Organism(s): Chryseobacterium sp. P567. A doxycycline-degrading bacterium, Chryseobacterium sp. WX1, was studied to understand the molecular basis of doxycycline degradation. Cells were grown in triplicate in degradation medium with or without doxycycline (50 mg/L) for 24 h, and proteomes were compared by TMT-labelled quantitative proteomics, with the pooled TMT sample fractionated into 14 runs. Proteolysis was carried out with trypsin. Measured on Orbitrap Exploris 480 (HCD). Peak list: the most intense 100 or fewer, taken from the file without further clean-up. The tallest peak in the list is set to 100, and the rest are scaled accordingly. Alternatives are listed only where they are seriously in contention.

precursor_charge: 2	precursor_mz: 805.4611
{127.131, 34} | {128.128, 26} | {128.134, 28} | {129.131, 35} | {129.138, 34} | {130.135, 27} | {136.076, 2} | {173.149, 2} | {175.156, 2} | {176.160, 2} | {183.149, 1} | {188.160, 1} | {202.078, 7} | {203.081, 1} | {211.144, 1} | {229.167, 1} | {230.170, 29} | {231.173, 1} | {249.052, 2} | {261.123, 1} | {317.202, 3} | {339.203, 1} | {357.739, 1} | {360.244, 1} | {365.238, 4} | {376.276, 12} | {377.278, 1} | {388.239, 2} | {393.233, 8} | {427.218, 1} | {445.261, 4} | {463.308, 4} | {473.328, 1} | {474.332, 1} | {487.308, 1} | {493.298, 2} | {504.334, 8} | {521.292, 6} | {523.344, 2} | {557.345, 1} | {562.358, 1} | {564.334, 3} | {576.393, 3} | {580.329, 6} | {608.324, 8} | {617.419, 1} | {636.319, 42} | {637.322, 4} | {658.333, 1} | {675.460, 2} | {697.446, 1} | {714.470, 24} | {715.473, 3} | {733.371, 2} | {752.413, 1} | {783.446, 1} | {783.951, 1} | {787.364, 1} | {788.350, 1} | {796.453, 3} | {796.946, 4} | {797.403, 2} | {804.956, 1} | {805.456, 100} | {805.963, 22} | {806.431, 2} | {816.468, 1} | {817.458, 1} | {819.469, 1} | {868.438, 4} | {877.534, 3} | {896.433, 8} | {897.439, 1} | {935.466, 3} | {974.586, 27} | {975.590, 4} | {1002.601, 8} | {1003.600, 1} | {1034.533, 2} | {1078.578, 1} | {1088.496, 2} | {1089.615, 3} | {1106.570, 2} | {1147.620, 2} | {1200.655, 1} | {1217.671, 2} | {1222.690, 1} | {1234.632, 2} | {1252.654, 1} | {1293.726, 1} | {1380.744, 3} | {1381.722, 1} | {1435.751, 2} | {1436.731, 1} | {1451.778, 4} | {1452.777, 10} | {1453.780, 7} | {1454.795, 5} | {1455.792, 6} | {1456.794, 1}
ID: (+229.16)-YQDPYPIQK(+229.16) (0.90)
Modified residues: a TMT 6/10/11-plex tag on the N-terminus and a TMT 6/10/11-plex tag on K9; Calculated mass: 1608.8917 Da; Mass error: +9.9 ppm; Bonds covered: 8 of 8; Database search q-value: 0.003; Measured neutral mass: 1608.908 Da
Annotated peaks: [(805.456, "parent^2"), (636.319, "b3"), (129.131, "reporter ion"), (127.131, "reporter ion"), (129.138, "reporter ion"), (230.170, "cleaved tag"), (128.134, "reporter ion"), (974.586, "y6"), (130.135, "reporter ion"), (128.128, "reporter ion"), (714.470, "y4"), (805.963, "parent^2 M+1"), (376.276, "y1"), (393.233, "b1"), (504.334, "y2"), (896.433, "b5"), (608.324, "a3"), (521.292, "b2"), (868.438, "a5"), (975.590, "y6 M+1"), (365.238, "a1"), (637.322, "b3 M+1"), (796.946, "parent-NH3^2"), (1089.615, "y7"), (877.534, "y5"), (715.473, "y4 M+1"), (796.453, "parent-H2O^2"), (1234.632, "b8"), (1106.570, "b7"), (733.371, "b4"), (1217.671, "y8"), (493.298, "a2"), (136.076, "imm(Y)"), (617.419, "y3"), (339.203, "int(PIQ)"), (487.308, "y2-NH3"), (1078.578, "a7"), (897.439, "b5 M+1"), (183.149, "int(PI-CO)"), (1200.655, "y8-NH3"), (261.123, "int(PY)"), (357.739, "y4^2"), (211.144, "int(PI)"), (377.278, "y1 M+1"), (231.173, "cleaved tag M+1"), (697.446, "y4-NH3")]